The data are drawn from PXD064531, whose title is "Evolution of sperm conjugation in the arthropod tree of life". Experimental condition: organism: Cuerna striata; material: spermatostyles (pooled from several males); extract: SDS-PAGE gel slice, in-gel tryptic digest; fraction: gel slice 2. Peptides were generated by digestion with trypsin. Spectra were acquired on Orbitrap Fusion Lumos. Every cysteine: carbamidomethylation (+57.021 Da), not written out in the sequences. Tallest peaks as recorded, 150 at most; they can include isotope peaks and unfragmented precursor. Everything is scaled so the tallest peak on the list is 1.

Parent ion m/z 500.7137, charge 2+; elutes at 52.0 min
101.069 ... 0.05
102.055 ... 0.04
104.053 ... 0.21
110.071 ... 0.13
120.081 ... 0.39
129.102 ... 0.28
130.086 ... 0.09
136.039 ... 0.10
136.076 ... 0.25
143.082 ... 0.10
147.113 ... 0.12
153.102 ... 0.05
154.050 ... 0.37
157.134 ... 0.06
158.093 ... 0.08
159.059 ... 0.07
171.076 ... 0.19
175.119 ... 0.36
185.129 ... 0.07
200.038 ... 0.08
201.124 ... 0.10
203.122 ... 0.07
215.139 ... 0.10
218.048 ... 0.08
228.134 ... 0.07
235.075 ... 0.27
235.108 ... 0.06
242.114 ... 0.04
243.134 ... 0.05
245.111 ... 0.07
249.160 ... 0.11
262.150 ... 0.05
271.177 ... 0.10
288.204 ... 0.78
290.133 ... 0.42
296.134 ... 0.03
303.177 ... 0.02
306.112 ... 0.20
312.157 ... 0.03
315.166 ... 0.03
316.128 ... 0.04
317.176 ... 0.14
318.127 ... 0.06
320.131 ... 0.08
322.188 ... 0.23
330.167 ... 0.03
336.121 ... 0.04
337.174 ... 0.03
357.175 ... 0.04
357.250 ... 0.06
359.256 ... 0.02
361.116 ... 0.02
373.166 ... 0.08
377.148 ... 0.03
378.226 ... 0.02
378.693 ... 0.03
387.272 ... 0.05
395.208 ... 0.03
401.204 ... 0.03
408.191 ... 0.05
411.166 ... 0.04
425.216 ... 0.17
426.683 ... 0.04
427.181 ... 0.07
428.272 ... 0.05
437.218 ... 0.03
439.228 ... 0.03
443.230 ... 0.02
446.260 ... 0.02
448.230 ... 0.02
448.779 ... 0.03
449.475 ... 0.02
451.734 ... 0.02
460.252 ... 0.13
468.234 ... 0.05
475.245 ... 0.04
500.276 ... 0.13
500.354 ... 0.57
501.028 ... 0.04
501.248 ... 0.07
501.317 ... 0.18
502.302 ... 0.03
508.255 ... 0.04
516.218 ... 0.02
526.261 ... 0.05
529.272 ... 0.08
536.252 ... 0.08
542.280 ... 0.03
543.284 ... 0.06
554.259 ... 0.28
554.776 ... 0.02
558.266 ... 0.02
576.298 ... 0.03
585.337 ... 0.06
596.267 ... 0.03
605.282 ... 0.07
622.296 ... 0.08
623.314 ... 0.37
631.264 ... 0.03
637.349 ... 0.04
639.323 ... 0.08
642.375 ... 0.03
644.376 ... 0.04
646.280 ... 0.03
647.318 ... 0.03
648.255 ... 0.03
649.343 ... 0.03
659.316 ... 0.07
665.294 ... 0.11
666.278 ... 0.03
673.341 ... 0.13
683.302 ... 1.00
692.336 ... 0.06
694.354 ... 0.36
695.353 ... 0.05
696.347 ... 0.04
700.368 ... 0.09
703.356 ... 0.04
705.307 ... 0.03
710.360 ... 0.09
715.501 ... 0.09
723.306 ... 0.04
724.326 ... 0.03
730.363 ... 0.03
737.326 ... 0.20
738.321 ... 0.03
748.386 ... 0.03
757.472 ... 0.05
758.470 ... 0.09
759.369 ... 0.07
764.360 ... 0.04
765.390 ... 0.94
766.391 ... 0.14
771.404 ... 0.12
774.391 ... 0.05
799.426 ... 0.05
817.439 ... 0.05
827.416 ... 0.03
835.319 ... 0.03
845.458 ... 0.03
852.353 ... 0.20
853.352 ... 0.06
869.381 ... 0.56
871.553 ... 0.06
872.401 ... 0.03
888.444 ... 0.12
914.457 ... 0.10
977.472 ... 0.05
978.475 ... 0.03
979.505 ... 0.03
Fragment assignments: 175.119 y1 +R, 262.150 y2 +S, 425.216 y3 +Y, 554.259 y4 +E, 683.302 y5 +E, 869.381 y6 +W, 318.127 b2 +MW, 158.093 y1-NH3, 408.191 y3-NH3, 536.252 y4-H2O, 665.294 y5-H2O, 666.278 y5-NH3, 852.353 y6-NH3, 426.683 y6-NH3²⁺, 290.133 a2, 102.055 imm E, 104.053 imm M, 136.076 imm Y, 853.352 y6-NH3 M+1
Likeliest peptide: MWEEYSR
Posterior probability: 99%
Mods: none | Chemical formula: C44H61N11O14S | Calculated mass: 999.4120 Da | Bond coverage: 6 of 6